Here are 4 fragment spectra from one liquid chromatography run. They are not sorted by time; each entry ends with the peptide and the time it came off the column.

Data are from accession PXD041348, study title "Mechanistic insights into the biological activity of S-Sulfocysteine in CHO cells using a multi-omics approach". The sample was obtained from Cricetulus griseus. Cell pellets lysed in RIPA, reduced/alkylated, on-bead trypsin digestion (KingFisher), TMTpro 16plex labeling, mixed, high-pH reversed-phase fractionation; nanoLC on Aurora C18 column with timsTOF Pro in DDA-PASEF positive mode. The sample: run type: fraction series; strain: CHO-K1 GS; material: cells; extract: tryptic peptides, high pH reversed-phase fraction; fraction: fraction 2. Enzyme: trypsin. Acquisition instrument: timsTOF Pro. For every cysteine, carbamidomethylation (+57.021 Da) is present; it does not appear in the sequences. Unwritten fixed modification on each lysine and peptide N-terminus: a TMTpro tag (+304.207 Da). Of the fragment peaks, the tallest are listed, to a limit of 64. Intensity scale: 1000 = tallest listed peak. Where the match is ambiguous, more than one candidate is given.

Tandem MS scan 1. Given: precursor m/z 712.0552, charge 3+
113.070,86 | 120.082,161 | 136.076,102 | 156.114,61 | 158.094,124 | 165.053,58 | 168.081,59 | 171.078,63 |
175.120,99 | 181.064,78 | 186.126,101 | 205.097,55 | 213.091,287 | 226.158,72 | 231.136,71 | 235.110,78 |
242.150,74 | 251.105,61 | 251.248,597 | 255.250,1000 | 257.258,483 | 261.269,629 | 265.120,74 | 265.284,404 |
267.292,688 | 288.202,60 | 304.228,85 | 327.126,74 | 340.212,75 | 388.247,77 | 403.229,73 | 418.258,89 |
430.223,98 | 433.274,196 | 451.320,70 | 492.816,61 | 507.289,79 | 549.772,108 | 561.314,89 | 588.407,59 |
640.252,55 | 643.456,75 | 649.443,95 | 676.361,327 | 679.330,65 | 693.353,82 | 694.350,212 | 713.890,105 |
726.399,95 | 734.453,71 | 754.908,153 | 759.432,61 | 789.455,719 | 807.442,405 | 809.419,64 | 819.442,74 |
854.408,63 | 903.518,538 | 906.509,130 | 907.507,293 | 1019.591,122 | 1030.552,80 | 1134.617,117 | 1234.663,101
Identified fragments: 175.120 = y1, 288.202 = y2, 403.229 = y3, 694.350 = y5, 807.442 = y6, 906.509 = y7, 1019.591 = y8, 1134.617 = y9, 433.274 = b1, 676.361 = b3, 789.455 = b4, 158.094 = y1-NH3, 136.076 = Y immonium
First choice: QQDLNPDLVLQYDIR (secure)
Retention time: 134.2 min

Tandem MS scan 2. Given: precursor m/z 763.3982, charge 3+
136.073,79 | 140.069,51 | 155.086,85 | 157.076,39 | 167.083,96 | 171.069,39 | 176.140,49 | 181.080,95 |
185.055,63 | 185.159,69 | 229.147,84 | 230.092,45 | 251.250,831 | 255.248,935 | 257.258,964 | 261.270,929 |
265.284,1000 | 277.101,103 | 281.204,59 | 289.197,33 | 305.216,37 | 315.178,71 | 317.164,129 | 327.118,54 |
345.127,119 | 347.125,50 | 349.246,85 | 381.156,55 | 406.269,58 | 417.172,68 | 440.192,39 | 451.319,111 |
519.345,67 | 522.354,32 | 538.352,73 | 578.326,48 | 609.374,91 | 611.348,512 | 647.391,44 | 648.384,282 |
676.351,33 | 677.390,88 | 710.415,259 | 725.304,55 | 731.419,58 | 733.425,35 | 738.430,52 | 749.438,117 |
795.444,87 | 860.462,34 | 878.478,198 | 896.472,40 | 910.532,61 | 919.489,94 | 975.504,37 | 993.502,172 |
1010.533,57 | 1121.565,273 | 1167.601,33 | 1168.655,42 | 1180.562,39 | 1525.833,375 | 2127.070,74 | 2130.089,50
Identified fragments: 451.319 = y1, 611.348 = y2, 710.415 = y3, 910.532 = y5, 1167.601 = y7, 519.345 = b2, 648.384 = b3, 749.438 = b4, 878.478 = b5, 993.502 = b6, 1121.565 = b7, 731.419 = b4-H2O, 860.462 = b5-H2O, 975.504 = b6-H2O, 305.216 = intact tag
First choice: TLETEDQPCSLVCK (secure)
Retention time: 102.8 min

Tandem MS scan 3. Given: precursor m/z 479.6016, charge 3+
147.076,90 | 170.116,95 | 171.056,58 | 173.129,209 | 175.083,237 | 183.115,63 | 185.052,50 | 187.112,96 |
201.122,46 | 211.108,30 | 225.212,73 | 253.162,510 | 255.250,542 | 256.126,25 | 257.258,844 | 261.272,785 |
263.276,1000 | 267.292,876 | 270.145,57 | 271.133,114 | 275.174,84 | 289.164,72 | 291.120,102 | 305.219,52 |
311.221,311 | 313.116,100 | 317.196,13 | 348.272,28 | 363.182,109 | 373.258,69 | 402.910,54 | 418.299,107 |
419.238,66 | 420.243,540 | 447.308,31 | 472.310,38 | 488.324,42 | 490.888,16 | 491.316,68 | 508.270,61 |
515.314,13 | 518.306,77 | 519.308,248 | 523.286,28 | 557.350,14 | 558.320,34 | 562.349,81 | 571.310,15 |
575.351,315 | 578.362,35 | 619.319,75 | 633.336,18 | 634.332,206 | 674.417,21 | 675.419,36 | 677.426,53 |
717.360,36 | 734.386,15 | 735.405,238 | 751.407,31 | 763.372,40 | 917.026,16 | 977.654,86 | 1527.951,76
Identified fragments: 488.324 = y4, 575.351 = y5, 674.417 = y6, 420.243 = b1, 519.308 = b2, 634.332 = b3, 763.372 = b4, 557.350 = y5-H2O, 558.320 = y5-NH3, 491.316 = a2
First choice: DVDEVSSLIR (secure)
Retention time: 110.2 min

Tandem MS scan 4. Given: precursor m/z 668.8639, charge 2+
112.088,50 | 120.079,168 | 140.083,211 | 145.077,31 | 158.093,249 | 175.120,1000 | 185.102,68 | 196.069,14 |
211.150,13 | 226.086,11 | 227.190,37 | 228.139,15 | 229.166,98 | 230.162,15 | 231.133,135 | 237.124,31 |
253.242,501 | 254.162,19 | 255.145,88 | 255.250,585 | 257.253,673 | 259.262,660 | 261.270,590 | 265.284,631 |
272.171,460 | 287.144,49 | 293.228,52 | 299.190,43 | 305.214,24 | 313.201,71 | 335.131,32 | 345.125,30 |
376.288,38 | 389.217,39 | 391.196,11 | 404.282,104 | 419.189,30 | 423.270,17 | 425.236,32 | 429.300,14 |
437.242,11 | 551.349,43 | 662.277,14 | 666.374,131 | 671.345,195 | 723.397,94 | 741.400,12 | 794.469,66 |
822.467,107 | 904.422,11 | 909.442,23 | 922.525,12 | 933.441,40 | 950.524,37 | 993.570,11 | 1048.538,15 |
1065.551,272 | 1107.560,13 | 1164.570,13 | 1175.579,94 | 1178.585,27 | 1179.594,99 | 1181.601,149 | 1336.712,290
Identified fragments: 175.120 = y1, 272.171 = y2, 671.345 = y6, 933.441 = y8, 404.282 = b1, 551.349 = b2, 666.374 = b3, 723.397 = b4, 822.467 = b5, 950.524 = b6, 1065.551 = b7, 158.093 = y1-NH3, 254.162 = y2-H2O, 255.145 = y2-NH3, 376.288 = a1, 794.469 = a5, 922.525 = a6, 1336.712 = prec, 419.189 = int(FDGV), 112.088 = R-NH3 immonium, 120.079 = F immonium, 305.214 = intact tag
First choice: VFDGVQDPR (secure)
Retention time: 83.1 min